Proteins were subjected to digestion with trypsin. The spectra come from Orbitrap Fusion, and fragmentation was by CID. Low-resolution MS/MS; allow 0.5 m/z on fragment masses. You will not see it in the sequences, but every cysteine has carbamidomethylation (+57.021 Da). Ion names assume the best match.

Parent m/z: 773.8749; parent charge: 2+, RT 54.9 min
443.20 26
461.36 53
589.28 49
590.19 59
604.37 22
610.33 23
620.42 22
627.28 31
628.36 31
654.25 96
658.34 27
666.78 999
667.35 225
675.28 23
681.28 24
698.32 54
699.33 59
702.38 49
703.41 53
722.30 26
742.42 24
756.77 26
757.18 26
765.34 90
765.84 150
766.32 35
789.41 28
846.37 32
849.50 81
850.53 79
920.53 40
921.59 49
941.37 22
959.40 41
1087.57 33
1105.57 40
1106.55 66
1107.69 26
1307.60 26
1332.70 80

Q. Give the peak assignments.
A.
- 461.36: y4
- 589.28: y5 +Q
- 702.38: y6 +L
- 849.50: y7 +F
- 920.53: y8 +A
- 1105.57: y10 +GQ
- 666.78: y12^2 +PE
- 627.28: b6
- 698.32: b7 +A
- 443.20: y4-H2O
- 1087.57: y10-H2O
- 610.33: b6-NH3
- 681.28: b7-NH3
- 941.37: b9-NH3
- 765.84: parent-NH3^2

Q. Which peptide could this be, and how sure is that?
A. TNPEGQAFLQENAK
Probability correct: 99%

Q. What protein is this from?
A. peptidylprolyl isomerase (AB1Y20_008117, A0AB34IUI5), residues 21 to 34.